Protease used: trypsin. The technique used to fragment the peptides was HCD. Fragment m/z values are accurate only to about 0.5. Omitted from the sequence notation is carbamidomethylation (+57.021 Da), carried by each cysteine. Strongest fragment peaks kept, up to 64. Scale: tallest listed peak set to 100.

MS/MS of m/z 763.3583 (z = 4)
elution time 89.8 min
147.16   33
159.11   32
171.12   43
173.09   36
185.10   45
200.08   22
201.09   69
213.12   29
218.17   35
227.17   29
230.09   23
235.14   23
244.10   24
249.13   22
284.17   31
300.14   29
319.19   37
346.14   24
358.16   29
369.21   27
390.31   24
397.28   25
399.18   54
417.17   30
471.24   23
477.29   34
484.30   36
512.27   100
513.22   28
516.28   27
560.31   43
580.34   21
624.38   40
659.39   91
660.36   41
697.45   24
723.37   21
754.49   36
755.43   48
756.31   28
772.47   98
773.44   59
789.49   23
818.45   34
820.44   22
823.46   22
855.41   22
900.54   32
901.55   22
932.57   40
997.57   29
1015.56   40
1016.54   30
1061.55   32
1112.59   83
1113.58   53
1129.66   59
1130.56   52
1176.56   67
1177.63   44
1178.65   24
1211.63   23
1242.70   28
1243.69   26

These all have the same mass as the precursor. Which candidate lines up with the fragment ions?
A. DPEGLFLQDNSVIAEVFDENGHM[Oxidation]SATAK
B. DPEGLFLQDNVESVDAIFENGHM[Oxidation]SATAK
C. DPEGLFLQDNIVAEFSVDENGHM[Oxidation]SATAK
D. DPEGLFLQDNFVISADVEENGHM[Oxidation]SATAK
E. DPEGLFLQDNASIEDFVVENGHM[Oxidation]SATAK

C fits best. Matched b and y ions: 18 for A, 18 for B, 21 for C, 18 for D and 18 for E.

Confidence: secure, 98%
Ions assigned: y1 (147.16) | a2 (185.10) | b2 (213.12) | y2 (218.17) | y3 (319.19) | y4 (390.31) | b4 (399.18) | y5 (477.29) | b5 (512.27) | b5 13C (513.22) | y6 (624.38) | b6 (659.39) | b6 13C (660.36) | b7-H2O (754.49) | y14++ (755.43) | b7 (772.47) | b7 13C (773.44) | y8 (818.45) | y16++ (855.41) | b8 (900.54) | b8 13C (901.55) | y9 (932.57) | b9-H2O (997.57) | b9 (1015.56) | b9 13C (1016.54) | y10 (1061.55) | b10-NH3 (1112.59) | b10-NH3 13C (1113.58) | b10 (1129.66) | b10 13C (1130.56) | y11 (1176.56) | y11 13C (1177.63) | b11 (1242.70) | b11 13C (1243.69)